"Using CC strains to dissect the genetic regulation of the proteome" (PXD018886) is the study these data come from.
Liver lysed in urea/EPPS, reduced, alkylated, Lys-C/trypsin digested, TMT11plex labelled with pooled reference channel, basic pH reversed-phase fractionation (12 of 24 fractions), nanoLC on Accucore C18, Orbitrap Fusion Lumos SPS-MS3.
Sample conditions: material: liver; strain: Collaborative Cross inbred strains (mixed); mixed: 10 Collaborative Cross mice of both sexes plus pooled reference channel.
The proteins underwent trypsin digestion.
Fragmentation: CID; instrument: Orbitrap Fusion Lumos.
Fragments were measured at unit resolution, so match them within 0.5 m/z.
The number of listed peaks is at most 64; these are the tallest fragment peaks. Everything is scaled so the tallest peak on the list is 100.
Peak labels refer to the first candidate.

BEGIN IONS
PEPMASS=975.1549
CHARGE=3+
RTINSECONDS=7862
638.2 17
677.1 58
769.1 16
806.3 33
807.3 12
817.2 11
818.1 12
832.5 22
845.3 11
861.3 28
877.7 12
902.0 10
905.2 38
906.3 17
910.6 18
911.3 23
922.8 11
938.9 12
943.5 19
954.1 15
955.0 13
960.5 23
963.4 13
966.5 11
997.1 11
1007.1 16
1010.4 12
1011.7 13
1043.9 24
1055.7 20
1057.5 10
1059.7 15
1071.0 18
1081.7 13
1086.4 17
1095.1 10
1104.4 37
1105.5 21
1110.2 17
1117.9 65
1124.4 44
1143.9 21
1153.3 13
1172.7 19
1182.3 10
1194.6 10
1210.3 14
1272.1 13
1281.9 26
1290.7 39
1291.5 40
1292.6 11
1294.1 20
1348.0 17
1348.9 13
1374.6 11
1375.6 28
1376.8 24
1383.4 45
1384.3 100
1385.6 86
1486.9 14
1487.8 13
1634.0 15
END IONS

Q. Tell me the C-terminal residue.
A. That is arginine (R).

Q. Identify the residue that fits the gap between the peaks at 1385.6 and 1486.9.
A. The gap is 101.3, which matches threonine (T), residue mass 101.0.

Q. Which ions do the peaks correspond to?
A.
mz,ion
638.2,y5
1385.6,y9
1486.9,y10
1634.0,y11
817.2,y11++
910.6,y12++
1010.4,y14++
1059.7,y15++
1124.4,y16++
1210.3,y18++
677.1,b4
806.3,b5
905.2,b6
1104.4,b8
1143.9,b15++
1086.4,b8-H2O
807.3,b5 isotope
906.3,b6 isotope
1105.5,b8 isotope
1487.8,y10 isotope

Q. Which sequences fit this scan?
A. [TMT6plex]-DC[Carbamidomethyl]GDEVAQWFTNYLK[TMT6plex]TQAYR
Confidence: 0.99

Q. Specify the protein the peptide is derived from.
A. Mitochondrial amidoxime reducing component 2 (Mtarc2, Q922Q1), residues 159 to 178.